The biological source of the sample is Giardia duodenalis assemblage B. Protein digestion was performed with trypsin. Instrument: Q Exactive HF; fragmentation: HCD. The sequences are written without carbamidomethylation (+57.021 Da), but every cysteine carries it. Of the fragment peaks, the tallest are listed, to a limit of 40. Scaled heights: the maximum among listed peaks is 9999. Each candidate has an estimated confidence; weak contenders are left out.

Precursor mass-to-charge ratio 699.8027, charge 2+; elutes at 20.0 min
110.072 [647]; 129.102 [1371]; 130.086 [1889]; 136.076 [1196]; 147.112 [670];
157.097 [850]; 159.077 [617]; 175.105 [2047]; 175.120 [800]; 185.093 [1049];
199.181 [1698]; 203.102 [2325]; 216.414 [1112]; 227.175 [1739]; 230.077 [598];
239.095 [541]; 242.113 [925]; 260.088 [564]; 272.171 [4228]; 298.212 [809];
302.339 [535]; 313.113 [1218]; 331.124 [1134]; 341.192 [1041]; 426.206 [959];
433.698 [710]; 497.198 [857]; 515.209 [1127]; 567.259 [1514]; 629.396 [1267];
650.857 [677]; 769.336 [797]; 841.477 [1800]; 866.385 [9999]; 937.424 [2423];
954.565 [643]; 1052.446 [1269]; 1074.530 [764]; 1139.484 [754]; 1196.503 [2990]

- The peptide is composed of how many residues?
  The peptide is 14 residues long.

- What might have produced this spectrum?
  TTGSDAPAMSMSSR (prob. 99%)

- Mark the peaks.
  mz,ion
866.39,y8
1196.50,y12
937.42,y9
203.10,b2
175.11,a2
567.26,y5
1052.45,y10
331.12,internal GSDA
515.21,b6-H2O
185.09,b2-H2O
242.11,b3-H2O
175.12,y1
769.34,y7
1139.48,y11
433.70,y8++
159.08,internal TG
260.09,internal GSD

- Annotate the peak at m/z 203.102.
  The signal at m/z 203.102 is annotated b2: the first 2 residues (TT), charge 1+.

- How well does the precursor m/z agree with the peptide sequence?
  The error is -0.5 ppm relative to the theoretical m/z of 699.8030.

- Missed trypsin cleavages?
  The peptide contains none.

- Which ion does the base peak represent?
  mz=866.385; ion=y8; description=the last 8 residues (PAMSMSSR), charge 1+